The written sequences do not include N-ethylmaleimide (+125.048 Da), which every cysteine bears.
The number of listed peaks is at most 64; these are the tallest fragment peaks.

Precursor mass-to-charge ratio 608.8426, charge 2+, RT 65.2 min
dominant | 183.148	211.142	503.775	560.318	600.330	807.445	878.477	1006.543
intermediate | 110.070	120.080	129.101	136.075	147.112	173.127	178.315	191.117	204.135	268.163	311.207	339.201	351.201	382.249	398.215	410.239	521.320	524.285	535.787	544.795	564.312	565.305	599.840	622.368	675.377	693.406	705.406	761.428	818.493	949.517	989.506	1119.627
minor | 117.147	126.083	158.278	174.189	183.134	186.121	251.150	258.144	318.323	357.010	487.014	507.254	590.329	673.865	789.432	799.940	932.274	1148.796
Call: PLGAANATAFRK
Conf.: 99%
Formula: C54H89N17O15
Precursor error: -1.4 ppm
Intensity explained: 70%
Backbone bonds with an ion: 9 of 11
Measured neutral mass: 1215.671 Da
Peaks accounted for: 147.112 = y1 | 521.320 = y4 | 622.368 = y5 | 693.406 = y6 | 807.445 = y7 | 878.477 = y8 | 949.517 = y9 | 1006.543 = y10 | 503.775 = y10++ | 1119.627 = y11 | 560.318 = y11++ | 211.142 = b2 | 268.163 = b3 | 339.201 = b4 | 410.239 = b5 | 524.285 = b6 | 535.787 = b11++ | 129.101 = y1-H2O | 789.432 = y7-H2O | 989.506 = y10-NH3 | 507.254 = b6-NH3 | 183.148 = a2 | 311.207 = a4 | 599.840 = precursor-H2O++ | 600.330 = precursor-NH3++ | 120.080 = imm. F

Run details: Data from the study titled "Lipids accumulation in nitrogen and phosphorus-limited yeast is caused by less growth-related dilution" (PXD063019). Organisms in this study: Yarrowia lipolytica and Rhodotorula toruloides. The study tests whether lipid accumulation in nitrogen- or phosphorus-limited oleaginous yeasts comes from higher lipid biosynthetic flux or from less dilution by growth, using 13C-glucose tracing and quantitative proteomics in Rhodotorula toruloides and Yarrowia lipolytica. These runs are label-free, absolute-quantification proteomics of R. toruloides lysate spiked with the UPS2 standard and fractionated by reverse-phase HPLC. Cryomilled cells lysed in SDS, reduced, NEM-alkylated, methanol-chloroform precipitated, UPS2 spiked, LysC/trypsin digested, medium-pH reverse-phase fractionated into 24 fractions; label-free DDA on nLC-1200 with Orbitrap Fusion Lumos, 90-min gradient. Experimental condition: strain: IFO0880; material: cells; method: label-free data-dependent acquisition, Orbitrap Fusion Lumos. Proteins were subjected to digestion with trypsin. The spectra were recorded with HCD fragmentation.